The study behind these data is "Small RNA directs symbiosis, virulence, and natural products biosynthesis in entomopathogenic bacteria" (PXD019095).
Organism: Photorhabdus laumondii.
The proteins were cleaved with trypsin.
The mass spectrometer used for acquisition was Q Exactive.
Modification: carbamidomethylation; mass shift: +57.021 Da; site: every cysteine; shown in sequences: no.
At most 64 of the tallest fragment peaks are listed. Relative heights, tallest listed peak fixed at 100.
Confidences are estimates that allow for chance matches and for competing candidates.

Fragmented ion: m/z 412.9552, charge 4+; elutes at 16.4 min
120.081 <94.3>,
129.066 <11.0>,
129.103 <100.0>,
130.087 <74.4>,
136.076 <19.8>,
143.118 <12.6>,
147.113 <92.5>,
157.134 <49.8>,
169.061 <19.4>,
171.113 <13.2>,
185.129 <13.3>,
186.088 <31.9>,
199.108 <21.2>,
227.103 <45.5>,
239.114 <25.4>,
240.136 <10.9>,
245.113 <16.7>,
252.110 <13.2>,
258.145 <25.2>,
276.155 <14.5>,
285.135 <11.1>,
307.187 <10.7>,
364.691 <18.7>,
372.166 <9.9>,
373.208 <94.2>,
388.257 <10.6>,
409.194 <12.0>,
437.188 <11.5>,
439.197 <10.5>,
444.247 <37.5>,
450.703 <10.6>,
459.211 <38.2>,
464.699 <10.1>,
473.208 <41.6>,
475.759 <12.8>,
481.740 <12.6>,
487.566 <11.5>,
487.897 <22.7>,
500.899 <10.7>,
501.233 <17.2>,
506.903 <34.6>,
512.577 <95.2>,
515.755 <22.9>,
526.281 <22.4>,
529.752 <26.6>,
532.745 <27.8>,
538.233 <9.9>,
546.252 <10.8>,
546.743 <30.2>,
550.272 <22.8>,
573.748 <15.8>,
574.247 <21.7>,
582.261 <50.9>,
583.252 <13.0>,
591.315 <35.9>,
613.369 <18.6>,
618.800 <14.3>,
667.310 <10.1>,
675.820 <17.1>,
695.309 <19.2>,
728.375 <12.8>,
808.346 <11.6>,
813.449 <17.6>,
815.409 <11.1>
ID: LGQNHHFSHFAPEK - 99%
Modified residues: none
Formula: C75H105N23O20
Calculated mass: 1647.7906 Da
Precursor mass error: +0.6 ppm
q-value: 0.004
Source protein: GSH-dependent disulfide bond oxidoreductase (yfcG, A0A6L9JPB4)
Position in protein: 112-125
Neutral mass: 1647.792 Da
Order not fixed by the main ion series: none
Ions assigned: imm. F at 120.08, y1-18 at 129.10, y1-17 at 130.09, a2 at 143.12, y1 at 147.11, b2 at 171.11, int. GQ at 186.09, int. PE-28 at 199.11, int. PE at 227.10, int. NH at 252.11, y2-18 at 258.15, y2 at 276.16, int. HF at 285.14, y6(2+) at 364.69, int. HFS at 372.17, y3 at 373.21, b7-17(2+) at 409.19, int. GQNH at 437.19, y4 at 444.25, y8(2+) at 481.74, y13(3+) at 512.58, b9(2+) at 529.75, b5 at 550.27, y5 at 591.32, y10(2+) at 618.80, y11-17(2+) at 667.31, y11(2+) at 675.82, y6 at 728.38, y7 at 815.41